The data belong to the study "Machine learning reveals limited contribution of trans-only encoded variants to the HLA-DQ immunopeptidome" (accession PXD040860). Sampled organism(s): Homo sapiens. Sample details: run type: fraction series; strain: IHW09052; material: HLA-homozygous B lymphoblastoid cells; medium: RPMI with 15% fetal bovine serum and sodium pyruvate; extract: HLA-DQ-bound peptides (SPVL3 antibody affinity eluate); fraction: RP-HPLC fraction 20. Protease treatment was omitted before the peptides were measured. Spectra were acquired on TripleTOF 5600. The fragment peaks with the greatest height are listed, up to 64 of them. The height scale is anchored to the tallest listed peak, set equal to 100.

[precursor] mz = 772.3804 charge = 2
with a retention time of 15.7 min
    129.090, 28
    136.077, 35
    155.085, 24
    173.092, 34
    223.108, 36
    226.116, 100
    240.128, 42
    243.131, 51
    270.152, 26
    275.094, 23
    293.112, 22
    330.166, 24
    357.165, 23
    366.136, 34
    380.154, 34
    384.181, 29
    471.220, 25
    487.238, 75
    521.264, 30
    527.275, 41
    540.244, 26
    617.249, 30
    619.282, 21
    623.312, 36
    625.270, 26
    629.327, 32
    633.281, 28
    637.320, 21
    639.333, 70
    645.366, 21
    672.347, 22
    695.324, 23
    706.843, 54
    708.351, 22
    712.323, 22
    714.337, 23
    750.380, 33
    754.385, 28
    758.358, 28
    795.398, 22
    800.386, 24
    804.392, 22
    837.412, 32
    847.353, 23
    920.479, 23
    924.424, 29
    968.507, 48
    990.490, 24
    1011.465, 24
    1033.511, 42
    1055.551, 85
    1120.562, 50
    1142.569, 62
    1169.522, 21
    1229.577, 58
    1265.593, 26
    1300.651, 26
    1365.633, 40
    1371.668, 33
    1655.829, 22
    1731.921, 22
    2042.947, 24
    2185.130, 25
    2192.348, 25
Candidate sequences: {"ATAASSSSLEKSYEL": "99%"}
Elemental formula: C65H106N16O27
Theoretical neutral mass: 1542.7413 Da
Error: +3.2 ppm
Matched intensity: 44%
Peak labels: [(226.12, "b3-H2O"), (1055.55, "y9"), (639.33, "y5"), (1142.57, "y10"), (1229.58, "y11"), (706.84, "b14++"), (243.13, "y2-H2O"), (1120.56, "b12"), (968.51, "y8"), (1033.51, "b11"), (136.08, "imm(Y)"), (173.09, "b2"), (1371.67, "y13"), (750.38, "y6-H2O"), (384.18, "b5-H2O"), (758.36, "b9-H2O"), (1300.65, "y12"), (1265.59, "b13-H2O"), (471.22, "b6-H2O"), (155.09, "b2-H2O"), (330.17, "internal SLE")]